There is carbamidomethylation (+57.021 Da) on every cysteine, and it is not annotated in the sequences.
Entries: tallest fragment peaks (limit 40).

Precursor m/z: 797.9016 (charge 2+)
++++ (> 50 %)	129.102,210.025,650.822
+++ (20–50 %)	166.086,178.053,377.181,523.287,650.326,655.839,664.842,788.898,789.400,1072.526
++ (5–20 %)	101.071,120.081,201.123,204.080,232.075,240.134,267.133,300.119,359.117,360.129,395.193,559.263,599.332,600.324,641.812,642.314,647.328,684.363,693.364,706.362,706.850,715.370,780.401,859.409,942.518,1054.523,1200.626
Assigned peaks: y1 +F (166.086); y2 +T (267.133); y3 +Q (395.193); y4 +K (523.287); b8 (859.409); b10 +NV (1072.526); b11 +K (1200.626); b12++ +Q (664.842); b13++ +T (715.370); y3-H2O (377.181); b3-H2O (300.119); b10-H2O (1054.523); b12-H2O++ (655.839); b13-H2O++ (706.362); b13-NH3++ (706.850); p-H2O++ (788.898); p-NH3++ (789.400); imm Q (101.071); imm F (120.081)
Leading candidate: ETSAKDNINVKQTF (0.90)
Formula: C68H111N19O25; Error: -7.0 ppm; Matched intensity: 40%; Backbone bonds with an ion: 5 of 13; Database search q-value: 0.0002; Protein: Ras-related protein Rab-3C (RAB3C, Q96E17); Observed mass: 1593.789 Da

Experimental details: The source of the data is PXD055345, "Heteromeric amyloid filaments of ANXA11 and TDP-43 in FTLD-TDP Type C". Sample organism: Homo sapiens. Sample conditions: material: prefrontal cortex, sarkosyl-insoluble filament extract; clinical group: FTLD-TDP type C; extract: sarkosyl-insoluble, chymotrypsin digest; fraction: 2. Protease used: chymotrypsin. Instrument: Q Exactive Plus, HCD.